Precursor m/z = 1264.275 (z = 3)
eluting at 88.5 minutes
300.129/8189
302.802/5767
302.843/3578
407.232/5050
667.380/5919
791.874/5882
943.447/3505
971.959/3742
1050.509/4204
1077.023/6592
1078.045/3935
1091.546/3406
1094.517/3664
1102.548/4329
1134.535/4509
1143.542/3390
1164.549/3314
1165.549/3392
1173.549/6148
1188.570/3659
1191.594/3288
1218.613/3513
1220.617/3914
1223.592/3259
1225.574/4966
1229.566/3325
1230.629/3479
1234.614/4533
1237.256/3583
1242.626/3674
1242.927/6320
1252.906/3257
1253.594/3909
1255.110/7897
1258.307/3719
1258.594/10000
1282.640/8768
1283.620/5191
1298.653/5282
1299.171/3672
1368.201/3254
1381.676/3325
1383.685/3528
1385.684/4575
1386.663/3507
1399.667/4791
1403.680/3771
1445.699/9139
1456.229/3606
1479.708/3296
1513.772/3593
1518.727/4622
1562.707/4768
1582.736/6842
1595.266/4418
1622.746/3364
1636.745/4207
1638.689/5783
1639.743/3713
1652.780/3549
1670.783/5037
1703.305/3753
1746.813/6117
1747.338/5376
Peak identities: {"y3 +M[Oxidation]LK": 407.232, "y5 +FI": 667.380, "y11": 1282.640, "y12 +Y": 1445.699, "y13 +H": 1582.736, "y13++": 791.874, "y16++ +GFV": 943.447, "y17++ +G": 971.959, "y19++ +PL": 1077.023, "b3 +NNA": 300.129, "b22++": 1173.549, "b23++ +Y": 1255.110, "b24++ +G": 1283.620, "b29++": 1562.707, "b22-H2O++": 1164.549, "p-CH4SO+++": 1242.927, "p-NH3+++": 1258.594}
Peptide candidates:
1. NNASTDYDLSDKSINPLGGFVHYGEVTNDFIM[Oxidation]LK | 0.90
Intensity explained: 36% | Neutral mass: 3789.803 Da

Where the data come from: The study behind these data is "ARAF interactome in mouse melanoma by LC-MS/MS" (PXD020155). The origin of the sample is Mus musculus. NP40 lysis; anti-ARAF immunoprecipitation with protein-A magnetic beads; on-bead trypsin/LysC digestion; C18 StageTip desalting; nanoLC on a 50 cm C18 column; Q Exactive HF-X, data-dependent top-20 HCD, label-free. Conditions of this sample: strain: NRAS-mutated mouse melanoma cells; material: cultured melanoma cells; medium: HAM F-12 with 10% fetal bovine serum; extract: anti-ARAF immunoprecipitation, on-bead tryptic digest. The proteins underwent trypsin digestion. Mass spectrometer: Q Exactive HF-X. Fragmentation method: HCD.